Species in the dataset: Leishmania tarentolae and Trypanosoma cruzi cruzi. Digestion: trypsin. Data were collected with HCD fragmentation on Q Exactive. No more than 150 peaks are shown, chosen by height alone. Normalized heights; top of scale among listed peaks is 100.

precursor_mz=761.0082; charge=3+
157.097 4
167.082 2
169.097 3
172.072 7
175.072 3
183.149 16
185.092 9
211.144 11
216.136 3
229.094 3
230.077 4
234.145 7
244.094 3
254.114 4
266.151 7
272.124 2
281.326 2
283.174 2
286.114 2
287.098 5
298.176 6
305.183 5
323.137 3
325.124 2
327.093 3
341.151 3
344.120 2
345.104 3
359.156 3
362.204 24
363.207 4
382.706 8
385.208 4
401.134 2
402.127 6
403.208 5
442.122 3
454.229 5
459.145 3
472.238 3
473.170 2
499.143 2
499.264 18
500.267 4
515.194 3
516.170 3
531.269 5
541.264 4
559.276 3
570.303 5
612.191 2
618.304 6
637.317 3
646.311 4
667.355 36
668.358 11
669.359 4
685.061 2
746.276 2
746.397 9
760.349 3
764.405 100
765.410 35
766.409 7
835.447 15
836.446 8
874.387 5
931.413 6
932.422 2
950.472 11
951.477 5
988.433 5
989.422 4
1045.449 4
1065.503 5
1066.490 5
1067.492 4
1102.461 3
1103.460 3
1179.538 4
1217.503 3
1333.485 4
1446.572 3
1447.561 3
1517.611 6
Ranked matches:
1. LPSSSSSGGGGGGGGNDDAPPAHGASK 0.95
Modified residues: none
Chemical formula: C90H141N31O39
Theoretical neutral mass: 2280.0003 Da
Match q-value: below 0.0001
Protein match: Uncharacterized protein (LtaPh_0304900, A0A640KCT2)
Location: 1508-1534
Measured neutral mass: 2280.003 Da
Explained peaks: 157.097 (int. PS-CO); 167.082 (int. PS-H2O); 169.097 (int. AP); 172.072 (int. GN); 175.072 (int. SS); 183.149 (a2); 185.092 (int. PS); 211.144 (b2); 216.136 (y2-H2O); 229.094 (int. GGN); 230.077 (int. ND); 234.145 (y2); 254.114 (int. PSS-H2O); 266.151 (int. APP); 272.124 (int. PSS); 286.114 (int. GGGN); 287.098 (int. GND); 298.176 (b3); 305.183 (y3); 344.120 (int. GGND); 345.104 (int. NDD); 359.156 (int. PSSS); 362.204 (y4); 363.207 (y4+i); 382.706 (y8^2); 385.208 (b4); 402.127 (int. GNDD); 403.208 (int. PPAH); 454.229 (b5-H2O); 472.238 (b5); 499.264 (y5); 500.267 (y5+i); 531.269 (int. PPAHGA); 541.264 (b6-H2O); 559.276 (b6); 570.303 (y6); 646.311 (b7); 667.355 (y7); 668.358 (y7+i); 669.359 (y7+2i); 746.397 (y8-H2O); 764.405 (y8); 765.410 (y8+i); 766.409 (y8+2i); 835.447 (y9); 836.446 (y9+i); 874.387 (b11); 931.413 (b12); 932.422 (b12+i); 950.472 (y10); 951.477 (y10+i); 988.433 (b13); 1045.449 (b14); 1065.503 (y11); 1179.538 (y12); 1446.572 (b18); 1517.611 (b19)